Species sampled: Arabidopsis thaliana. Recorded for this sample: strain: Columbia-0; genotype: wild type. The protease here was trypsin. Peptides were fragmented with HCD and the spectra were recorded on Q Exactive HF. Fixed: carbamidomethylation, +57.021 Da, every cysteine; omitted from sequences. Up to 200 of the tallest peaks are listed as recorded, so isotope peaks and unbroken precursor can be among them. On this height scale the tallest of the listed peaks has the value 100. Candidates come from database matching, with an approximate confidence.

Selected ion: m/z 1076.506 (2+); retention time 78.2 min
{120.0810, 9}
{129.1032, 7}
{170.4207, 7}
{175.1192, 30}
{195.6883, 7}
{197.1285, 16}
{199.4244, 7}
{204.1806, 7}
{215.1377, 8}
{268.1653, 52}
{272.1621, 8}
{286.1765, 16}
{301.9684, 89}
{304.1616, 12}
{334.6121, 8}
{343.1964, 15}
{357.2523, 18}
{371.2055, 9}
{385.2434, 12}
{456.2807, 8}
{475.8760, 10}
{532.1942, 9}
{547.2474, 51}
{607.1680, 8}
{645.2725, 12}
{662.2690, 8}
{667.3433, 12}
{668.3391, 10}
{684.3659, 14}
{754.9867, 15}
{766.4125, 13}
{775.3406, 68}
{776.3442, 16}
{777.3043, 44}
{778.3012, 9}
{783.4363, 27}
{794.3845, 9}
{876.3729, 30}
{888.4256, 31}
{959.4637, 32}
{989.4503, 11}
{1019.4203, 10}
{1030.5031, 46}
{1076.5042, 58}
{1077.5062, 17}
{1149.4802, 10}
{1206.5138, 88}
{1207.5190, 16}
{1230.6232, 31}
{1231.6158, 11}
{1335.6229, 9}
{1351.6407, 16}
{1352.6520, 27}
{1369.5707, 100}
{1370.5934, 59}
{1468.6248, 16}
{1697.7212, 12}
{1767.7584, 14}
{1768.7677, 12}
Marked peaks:
175.1192,y1
197.1285,b2-18
215.1377,b2
268.1653,b3-18
272.1621,int. TAV
286.1765,b3
304.1616,y2
343.1964,int. TAVA
357.2523,a4
385.2434,b4
456.2807,b5
547.2474,y5
662.2690,y6
667.3433,b7-17
684.3659,b7
766.4125,b8-17
777.3043,y7
778.3012,y7 13C
783.4363,b8
876.3729,y8
989.4503,y9
1076.5042,parent(2+)
1149.4802,y10
1206.5138,y11
1207.5190,y11 13C
1369.5707,y12
1468.6248,y13
1767.7584,y16
1768.7677,y16 13C
Peptide candidates: {"ITAVANNVYGCLVDDGGEER": "firm, 99%"}
PTMs: only the fixed ones; Molecular formula: C89H142N26O34S; Theoretical neutral mass: 2150.9902 Da; Neutral mass: 2150.997 Da